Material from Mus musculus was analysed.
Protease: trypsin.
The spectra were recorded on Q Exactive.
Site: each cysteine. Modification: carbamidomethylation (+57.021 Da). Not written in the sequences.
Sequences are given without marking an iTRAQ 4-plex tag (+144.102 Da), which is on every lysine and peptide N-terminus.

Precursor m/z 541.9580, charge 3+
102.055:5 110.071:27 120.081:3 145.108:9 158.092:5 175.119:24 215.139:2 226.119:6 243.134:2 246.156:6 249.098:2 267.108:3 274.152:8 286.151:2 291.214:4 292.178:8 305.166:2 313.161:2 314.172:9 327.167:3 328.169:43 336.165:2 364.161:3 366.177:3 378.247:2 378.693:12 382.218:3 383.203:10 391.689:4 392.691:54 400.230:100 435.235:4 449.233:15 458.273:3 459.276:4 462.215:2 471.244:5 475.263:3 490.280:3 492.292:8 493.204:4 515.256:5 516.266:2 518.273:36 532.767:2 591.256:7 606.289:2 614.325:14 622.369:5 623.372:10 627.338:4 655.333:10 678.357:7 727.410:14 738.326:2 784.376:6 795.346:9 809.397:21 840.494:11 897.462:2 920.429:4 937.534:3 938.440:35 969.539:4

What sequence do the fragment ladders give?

Precursor at m/z 541.9580 and 3+, hence neutral mass 1622.852 Da.

y ladder, starting at 19.018 for water plus a proton, read from the C-terminus:
y1 175.119: +156.101 = R
y3 400.230: +225.111 = possibly P + Q
y4 515.256: +115.026 = D
y5 614.325: +99.069 = V
y6 727.410: +113.085 = L/I
y7 840.494: +113.084 = L/I
y8 969.539: +129.045 = E
Mass difference, last y ion to MH+: 654.32 = an unresolved gap

With a proton (1.007) as the starting point, the b ladder from the N-terminus reads:
b1 292.178: +291.171 = F with the terminal +144.10
b3 518.273: +226.095 = possibly E + P
b4 655.333: +137.060 = H
b5 784.376: +129.043 = E
b6 897.462: +113.086 = L/I

From these steps alone: F(226.095 Da)HELLVD(225.111 Da)R. Read L as L or I.

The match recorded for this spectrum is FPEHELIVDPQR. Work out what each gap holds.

PE weighs 226.095, for the gap of 226.095.
PQ weighs 225.111, for the gap of 225.111.
The peptide's calculated mass is 1622.854 Da.

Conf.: 99%
Fragment assignments: 175.119: y1; 400.230: y3; 515.256: y4; 614.325: y5; 727.410: y6; 840.494: y7; 969.539: y8; 292.178: b1; 518.273: b3; 655.333: b4; 328.169: b4++; 784.376: b5; 392.691: b5++; 897.462: b6; 449.233: b6++; 158.092: y1-NH3; 286.151: y2-NH3; 382.218: y3-H2O; 383.203: y3-NH3; 490.280: a3; 627.338: a4; 215.139: int(EL-CO); 226.119: int(PQ); 243.134: int(EL); 249.098: int(EH-H2O); 267.108: int(EH); 364.161: int(PEH); 493.204: int(PEHE); 606.289: int(PEHEL); 102.055: imm. E; 110.071: imm. H; 120.081: imm. F; 145.108: intact tag